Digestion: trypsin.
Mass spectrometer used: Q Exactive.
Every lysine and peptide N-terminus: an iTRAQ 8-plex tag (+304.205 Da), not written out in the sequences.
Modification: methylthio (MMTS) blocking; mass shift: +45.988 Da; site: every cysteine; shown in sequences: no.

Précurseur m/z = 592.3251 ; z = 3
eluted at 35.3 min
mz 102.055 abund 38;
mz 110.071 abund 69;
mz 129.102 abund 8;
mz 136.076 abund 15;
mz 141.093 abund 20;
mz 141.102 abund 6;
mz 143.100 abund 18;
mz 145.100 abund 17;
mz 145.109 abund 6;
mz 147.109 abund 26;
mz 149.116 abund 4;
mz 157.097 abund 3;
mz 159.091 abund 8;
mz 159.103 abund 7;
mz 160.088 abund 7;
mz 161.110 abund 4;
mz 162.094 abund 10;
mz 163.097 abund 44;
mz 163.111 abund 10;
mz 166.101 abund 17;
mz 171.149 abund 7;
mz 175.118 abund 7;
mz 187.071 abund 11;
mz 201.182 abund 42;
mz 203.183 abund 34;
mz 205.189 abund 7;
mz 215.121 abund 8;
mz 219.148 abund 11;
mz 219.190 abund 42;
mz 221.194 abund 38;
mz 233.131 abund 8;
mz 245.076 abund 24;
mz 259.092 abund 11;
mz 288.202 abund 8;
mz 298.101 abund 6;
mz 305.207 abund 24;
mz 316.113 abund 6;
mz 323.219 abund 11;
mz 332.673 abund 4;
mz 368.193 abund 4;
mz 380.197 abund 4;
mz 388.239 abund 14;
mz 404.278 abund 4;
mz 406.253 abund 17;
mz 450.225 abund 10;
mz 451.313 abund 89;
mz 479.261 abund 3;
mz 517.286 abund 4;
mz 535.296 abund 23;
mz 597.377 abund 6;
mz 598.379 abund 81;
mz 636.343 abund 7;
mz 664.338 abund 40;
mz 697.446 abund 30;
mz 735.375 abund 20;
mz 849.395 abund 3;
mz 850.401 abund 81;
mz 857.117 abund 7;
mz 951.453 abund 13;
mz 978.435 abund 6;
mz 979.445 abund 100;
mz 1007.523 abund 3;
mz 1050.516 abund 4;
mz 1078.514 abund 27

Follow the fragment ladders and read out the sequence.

The precursor sits at m/z 592.3251 with charge 3+, so the neutral mass is 1773.953 Da.

The y series goes from the C-terminus, and its starting value is water plus a proton (19.018):
y1 451.313: +432.295 = K(+304.21)
y2 598.379: +147.066 = F
y3 697.446: +99.067 = V
From the final y ion to the full peptide (MH+): 1077.51 = a stretch of undetermined residues

b ladder, read from the N-terminal end, beginning with a proton (1.007):
b1 406.253: +405.246 = T with the terminal +304.21
b2 535.296: +129.043 = E
b3 664.338: +129.042 = E
b4 735.375: +71.037 = A
b5 850.401: +115.026 = D
b6 979.445: +129.044 = E
b7 1078.514: +99.069 = V
Gap from the last b ion to MH+ - H2O: 678.44 = a stretch of undetermined residues

So the match is TEEADEVVFK, and its mass works out to 1773.961 Da.

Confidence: 0.99
Matched peaks: {"b6": 979.445, "y1": 451.313, "b5": 850.401, "y2": 598.379, "b3": 664.338, "imm E": 102.055, "y3": 697.446, "b7": 1078.514, "tag ion": 305.207, "int DE": 245.076, "b2": 535.296, "b4": 735.375, "b1": 406.253, "a6": 951.453, "int EE": 259.092, "int AD": 187.071, "a3": 636.343, "int EAD-18": 298.101, "int EAD": 316.113, "a7": 1050.516, "b2-18": 517.286}